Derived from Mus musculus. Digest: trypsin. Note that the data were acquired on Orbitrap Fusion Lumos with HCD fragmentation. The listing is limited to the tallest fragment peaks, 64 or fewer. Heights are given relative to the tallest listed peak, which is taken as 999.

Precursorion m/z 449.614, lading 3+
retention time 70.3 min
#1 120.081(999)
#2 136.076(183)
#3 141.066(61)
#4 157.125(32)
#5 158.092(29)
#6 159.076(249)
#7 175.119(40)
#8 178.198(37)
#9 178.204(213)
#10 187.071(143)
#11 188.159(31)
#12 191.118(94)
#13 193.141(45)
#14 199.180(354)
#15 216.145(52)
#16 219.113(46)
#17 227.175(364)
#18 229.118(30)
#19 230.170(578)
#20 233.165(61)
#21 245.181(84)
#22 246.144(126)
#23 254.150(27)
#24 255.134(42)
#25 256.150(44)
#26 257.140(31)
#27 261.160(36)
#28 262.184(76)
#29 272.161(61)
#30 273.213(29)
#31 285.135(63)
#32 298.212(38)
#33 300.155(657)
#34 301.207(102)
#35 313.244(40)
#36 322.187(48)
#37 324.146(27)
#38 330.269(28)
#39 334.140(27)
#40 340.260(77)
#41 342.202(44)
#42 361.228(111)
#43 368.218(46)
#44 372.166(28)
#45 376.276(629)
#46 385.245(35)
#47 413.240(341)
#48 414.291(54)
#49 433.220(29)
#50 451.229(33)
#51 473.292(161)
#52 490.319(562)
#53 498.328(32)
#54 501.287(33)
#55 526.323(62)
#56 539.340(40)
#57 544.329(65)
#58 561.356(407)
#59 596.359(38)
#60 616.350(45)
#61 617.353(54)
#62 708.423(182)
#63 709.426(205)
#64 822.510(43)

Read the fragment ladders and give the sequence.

A precursor at m/z 449.614 with charge 3+ means a neutral mass of 1345.820 Da.

Stepping through the y ions from the C-terminus, beginning from water plus a proton (19.018):
y1 376.276: +357.258 = K(+229.16)
y2 490.319: +114.043 = N
y3 561.356: +71.037 = A
y4 708.423: +147.067 = F
Gap between the last y ion and the whole peptide (MH+): 638.40 = residues not identified by this step

b ions: N-terminus first, starting mass one proton (1.007):
b ion 187.071: +186.064 = possibly W, or A + D, or E + G (order not shown)
b ion 300.155: +113.084 = L/I
b ion 413.240: +113.085 = L/I
b ion 526.323: +113.083 = L/I

Joining the ladders at b 526.323 and y 708.423: 113.09 = L/I

From these steps alone: <gap 186.064>LLLLFANK[+229.1629]. L stands for leucine or isoleucine, which have the same mass.

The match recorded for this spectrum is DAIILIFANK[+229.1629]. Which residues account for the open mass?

Gap 186.064 -> DA (186.064)
Peptide mass: 1345.817 Da (calculated).

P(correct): 0.98
Identified fragments: 120.081 is Imm-F, 159.076 is a2, 187.071 is b2, 191.118 is int FA-CO, 199.180 is int II-CO, 219.113 is int FA, 227.175 is int II, 230.170 is whole tag, 233.165 is int IF-CO, 261.160 is int IF, 272.161 is a3, 298.212 is int AII, 300.155 is b3, 340.260 is int IIL, 376.276 is y1, 385.245 is a4, 413.240 is b4, 473.292 is y2-NH3, 490.319 is y2, 498.328 is a5, 526.323 is b5, 544.329 is y3-NH3, 561.356 is y3, 708.423 is y4